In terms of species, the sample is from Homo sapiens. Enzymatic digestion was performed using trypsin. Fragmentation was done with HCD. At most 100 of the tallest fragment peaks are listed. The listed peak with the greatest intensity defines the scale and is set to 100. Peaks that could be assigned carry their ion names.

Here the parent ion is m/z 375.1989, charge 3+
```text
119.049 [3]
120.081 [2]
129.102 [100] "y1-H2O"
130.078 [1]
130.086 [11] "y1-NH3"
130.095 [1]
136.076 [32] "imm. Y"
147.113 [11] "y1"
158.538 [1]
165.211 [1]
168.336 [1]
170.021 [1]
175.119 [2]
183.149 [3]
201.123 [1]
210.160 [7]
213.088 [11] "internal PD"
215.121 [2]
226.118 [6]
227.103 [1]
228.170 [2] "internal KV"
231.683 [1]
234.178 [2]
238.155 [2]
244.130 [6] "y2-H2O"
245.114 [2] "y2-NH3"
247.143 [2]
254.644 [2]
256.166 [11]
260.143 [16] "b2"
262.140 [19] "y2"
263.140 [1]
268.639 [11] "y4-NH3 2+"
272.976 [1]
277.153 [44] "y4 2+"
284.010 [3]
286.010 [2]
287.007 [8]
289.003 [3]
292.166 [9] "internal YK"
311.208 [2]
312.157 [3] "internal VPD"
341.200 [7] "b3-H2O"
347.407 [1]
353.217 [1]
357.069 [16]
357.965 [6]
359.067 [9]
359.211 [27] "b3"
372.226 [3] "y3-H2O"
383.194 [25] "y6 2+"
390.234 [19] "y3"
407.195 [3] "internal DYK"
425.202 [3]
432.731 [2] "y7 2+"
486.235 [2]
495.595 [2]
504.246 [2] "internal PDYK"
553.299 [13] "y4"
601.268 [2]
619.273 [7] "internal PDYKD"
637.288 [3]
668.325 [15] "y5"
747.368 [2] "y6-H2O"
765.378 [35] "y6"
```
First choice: MKVPDYKDK
Assignment confidence: 0.99
PTMs: none; Molecular formula: C50H82N12O15S; Monoisotopic mass: 1122.5743 Da; Source protein: StAR-related lipid transfer protein 13 (STARD13, Q9Y3M8); Position in protein: 650-658; Taxon: Homo sapiens; Stretches of unproven order: M1-K2